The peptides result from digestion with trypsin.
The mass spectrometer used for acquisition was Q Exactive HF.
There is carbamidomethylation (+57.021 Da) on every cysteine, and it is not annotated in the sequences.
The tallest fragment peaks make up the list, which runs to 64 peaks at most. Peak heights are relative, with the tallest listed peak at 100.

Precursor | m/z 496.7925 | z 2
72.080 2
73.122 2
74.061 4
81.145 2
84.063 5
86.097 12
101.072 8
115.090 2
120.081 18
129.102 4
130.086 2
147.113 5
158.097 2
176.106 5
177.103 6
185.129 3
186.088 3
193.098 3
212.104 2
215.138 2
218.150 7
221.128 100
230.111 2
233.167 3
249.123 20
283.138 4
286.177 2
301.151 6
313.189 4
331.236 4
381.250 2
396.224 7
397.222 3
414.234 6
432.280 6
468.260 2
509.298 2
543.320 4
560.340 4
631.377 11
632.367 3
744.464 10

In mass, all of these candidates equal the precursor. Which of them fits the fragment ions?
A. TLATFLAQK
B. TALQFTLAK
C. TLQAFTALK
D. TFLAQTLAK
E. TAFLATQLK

Answer: D
Matching b and y ions: 3 for A, 6 for B, 5 for C, 8 for D and 2 for E.

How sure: 99%
Fragment ions: 74.061: a1 | 86.097: imm L/I | 101.072: imm Q | 120.081: imm F | 129.102: y1-H2O | 130.086: y1-NH3 | 147.113: y1 | 185.129: internal LA | 212.104: internal QT-H2O | 215.138: internal TL | 218.150: y2 | 221.128: a2 | 230.111: internal QT | 249.123: b2 | 283.138: internal AQT-H2O | 286.177: internal TLA | 301.151: internal AQT | 313.189: internal LAQ | 331.236: y3 | 414.234: internal LAQT | 432.280: y4 | 543.320: y5-NH3 | 560.340: y5 | 631.377: y6 | 744.464: y7